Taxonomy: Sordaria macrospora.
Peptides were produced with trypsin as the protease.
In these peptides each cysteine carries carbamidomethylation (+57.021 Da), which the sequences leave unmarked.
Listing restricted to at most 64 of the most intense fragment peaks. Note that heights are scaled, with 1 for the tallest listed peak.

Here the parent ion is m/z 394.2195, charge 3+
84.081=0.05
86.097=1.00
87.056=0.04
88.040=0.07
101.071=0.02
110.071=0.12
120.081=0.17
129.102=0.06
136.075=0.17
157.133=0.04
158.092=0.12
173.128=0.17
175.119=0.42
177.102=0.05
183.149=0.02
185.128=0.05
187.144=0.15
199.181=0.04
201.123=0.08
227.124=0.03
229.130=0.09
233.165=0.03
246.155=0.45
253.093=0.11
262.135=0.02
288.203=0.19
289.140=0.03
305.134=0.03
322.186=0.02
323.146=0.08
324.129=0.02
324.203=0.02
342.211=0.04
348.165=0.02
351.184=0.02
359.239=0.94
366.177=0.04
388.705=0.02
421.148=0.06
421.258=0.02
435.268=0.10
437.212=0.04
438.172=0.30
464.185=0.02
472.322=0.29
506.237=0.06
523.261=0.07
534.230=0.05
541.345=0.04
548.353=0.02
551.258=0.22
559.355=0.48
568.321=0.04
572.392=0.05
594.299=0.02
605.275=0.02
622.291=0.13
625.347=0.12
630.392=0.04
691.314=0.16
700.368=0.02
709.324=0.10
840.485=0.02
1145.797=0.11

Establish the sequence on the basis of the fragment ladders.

Since the precursor at m/z 394.2195 has charge 3+, its neutral mass is 1179.637 Da.

The y series goes from the C-terminus, and its starting value is water plus a proton (19.018):
y1 175.119: +156.101 = R
y2 246.155: +71.036 = A
y3 359.239: +113.084 = L/I
y4 472.322: +113.083 = L/I
y5 559.355: +87.033 = S
y6 630.392: +71.037 = A
Step from the last y ion to MH+: 550.25 = unidentified residues

b series, N-terminal end first, starting from the mass of a proton (1.007):
b(n) 323.146: +322.139 = unidentified residues
b(n) 438.172: +115.026 = D
b(n) 551.258: +113.086 = L/I
b(n) 622.291: +71.033 = A
b(n) 709.324: +87.033 = S

The steps fix [322.139]DLASLLAR, where a mass stands for residues that they leave open. L stands for leucine or isoleucine, which have the same mass.

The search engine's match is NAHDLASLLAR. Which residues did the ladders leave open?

322.139: NAH, 322.139 by calculation
The whole peptide comes to 1179.636 Da, against 1179.637 measured.

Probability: 99%
Fragment ions: 86.10 imm. L/I | 359.24 y3 | 559.36 y5 | 246.16 y2 | 175.12 y1 | 438.17 b4 | 472.32 y4 | 551.26 b5 | 173.13 int(SL-CO) | 691.31 b7-H2O | 622.29 b6 | 110.07 imm. H | 158.09 a2 | 253.09 int(HD) | 709.32 b7 | 229.13 y2-NH3 | 323.15 b3 | 201.12 int(SL) | 88.04 imm. D | 523.26 a5 | 421.15 b4-NH3 | 534.23 b5-NH3 | 185.13 int(LA) | 342.21 y3-NH3 | 157.13 int(LA-CO) | 630.39 y6 | 541.35 y5-H2O | 87.06 a1 | 366.18 int(HDL) | 437.21 int(AHDL) | 305.13 b3-H2O | 324.13 int(AHD) | 840.49 y8-H2O | 594.30 a6